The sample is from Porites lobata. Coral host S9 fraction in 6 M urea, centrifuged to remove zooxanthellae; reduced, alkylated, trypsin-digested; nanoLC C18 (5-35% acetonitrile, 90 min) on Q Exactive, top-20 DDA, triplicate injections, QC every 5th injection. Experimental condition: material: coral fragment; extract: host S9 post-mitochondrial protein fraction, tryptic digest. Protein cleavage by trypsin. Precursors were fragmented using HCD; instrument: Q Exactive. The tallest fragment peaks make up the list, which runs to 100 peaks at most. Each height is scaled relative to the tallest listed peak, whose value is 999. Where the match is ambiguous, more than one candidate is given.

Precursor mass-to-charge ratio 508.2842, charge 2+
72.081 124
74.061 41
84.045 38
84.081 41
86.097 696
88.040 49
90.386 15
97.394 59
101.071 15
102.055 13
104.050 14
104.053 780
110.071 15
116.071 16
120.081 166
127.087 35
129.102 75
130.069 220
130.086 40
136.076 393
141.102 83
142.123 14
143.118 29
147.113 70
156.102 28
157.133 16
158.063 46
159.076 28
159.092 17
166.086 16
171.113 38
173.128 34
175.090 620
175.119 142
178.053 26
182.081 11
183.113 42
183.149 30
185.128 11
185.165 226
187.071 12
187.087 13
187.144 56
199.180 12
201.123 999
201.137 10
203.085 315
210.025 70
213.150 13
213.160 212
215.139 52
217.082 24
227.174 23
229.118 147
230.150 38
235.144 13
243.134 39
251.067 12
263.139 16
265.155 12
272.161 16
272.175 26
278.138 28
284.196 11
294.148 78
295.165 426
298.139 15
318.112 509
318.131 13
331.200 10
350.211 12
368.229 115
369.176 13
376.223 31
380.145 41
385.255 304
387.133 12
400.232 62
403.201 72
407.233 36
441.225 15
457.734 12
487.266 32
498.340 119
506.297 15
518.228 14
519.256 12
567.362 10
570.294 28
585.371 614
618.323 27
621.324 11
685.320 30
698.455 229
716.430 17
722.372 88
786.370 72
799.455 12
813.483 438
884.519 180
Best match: MADISIPIR, very strong
Chemical formula: C44H78N12O13S; Calculated mass: 1014.5532 Da; Precursor mass error: +0.6 ppm; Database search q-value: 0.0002; Protein match: Tyrosinase copper-binding domain-containing protein (PLOB_00027709, A0ABN8NRX3); Taxon: Porites lobata; Order not fixed by the main ion series: P7-I8
Labelled peaks: internal IS 201.123, M immonium 104.053, L/I immonium 86.097, a2 175.090, y5 585.371, b3 318.112, y7 813.483, b2 203.085, y3 385.255, y6 698.455, y8 884.519, internal DI 229.118, y1 175.119, y4 498.340, y3-NH3 368.229, D immonium 88.040, internal IS-H2O 183.113, internal IS-CO 173.128, internal AD-CO 159.076, b5 518.228, internal AD 187.071, y5-H2O 567.362